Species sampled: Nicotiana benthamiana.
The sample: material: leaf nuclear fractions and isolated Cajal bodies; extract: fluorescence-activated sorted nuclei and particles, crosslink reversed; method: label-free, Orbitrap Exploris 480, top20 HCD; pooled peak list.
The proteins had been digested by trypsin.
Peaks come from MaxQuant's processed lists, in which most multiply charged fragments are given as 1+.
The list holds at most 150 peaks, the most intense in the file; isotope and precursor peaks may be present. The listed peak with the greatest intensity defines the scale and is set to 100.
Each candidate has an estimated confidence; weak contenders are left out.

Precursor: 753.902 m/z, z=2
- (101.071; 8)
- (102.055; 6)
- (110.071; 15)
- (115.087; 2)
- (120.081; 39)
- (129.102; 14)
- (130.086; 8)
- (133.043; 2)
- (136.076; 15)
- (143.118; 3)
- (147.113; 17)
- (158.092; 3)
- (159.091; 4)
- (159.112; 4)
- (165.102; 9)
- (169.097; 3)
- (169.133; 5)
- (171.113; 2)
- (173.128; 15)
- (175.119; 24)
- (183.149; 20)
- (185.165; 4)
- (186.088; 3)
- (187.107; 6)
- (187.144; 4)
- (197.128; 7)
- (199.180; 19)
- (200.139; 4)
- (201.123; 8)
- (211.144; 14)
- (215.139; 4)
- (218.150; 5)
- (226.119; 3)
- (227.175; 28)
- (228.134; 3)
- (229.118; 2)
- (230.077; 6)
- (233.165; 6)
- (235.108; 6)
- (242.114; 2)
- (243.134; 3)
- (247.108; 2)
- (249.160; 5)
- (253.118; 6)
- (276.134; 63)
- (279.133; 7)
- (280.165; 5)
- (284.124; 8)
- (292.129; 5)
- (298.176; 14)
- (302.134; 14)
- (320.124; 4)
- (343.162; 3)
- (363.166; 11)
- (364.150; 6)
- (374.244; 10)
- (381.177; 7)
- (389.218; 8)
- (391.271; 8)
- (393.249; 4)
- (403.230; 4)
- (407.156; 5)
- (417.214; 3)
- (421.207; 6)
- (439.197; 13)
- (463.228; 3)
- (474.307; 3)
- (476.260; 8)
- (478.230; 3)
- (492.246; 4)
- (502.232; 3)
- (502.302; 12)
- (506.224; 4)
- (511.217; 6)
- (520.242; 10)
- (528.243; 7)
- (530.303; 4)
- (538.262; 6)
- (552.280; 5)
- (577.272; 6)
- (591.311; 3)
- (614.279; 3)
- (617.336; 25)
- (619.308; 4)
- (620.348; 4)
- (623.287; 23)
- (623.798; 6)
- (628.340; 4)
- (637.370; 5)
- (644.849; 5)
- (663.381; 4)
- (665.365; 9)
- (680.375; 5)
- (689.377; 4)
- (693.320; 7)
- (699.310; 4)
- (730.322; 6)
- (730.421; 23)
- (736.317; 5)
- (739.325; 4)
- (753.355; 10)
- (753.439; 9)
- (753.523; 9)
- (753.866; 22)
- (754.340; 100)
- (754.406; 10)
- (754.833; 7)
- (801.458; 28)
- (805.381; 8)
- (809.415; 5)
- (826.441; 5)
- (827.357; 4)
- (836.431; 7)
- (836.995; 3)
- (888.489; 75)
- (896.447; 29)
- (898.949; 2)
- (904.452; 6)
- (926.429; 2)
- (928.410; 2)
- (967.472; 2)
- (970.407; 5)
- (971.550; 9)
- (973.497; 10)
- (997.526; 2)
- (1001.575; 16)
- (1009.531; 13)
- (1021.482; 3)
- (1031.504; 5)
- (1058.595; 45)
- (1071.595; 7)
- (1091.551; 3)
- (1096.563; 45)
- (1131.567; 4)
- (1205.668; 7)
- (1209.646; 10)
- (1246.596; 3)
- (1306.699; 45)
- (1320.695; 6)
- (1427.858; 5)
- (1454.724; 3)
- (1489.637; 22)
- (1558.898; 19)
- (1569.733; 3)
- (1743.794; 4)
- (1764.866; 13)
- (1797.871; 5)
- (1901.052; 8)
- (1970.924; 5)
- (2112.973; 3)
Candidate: VSDFGLSALSQQVR (confidence 0.99)
Modified residues: none
Calculated monoisotopic mass: 1505.7838 Da
Share of listed intensity explained: 24%
Bonds covered: 10 of 13
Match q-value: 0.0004
Peak assignments: 175.119 = y1 | 530.303 = y4 | 617.336 = y5 | 730.421 = y6 | 801.458 = y7 | 888.489 = y8 | 1001.575 = y9 | 1058.595 = y10 | 1205.668 = y11 | 1320.695 = y12 | 187.107 = b2 | 302.134 = b3 | 506.224 = b5 | 619.308 = b6 | 158.092 = y1-NH3 | 169.097 = b2-H2O | 284.124 = b3-H2O | 159.112 = a2 | 478.230 = a5 | 591.311 = a6 | 320.124 = internal DFG | 407.156 = internal SDFG | 101.071 = imm(Q) | 120.081 = imm(F)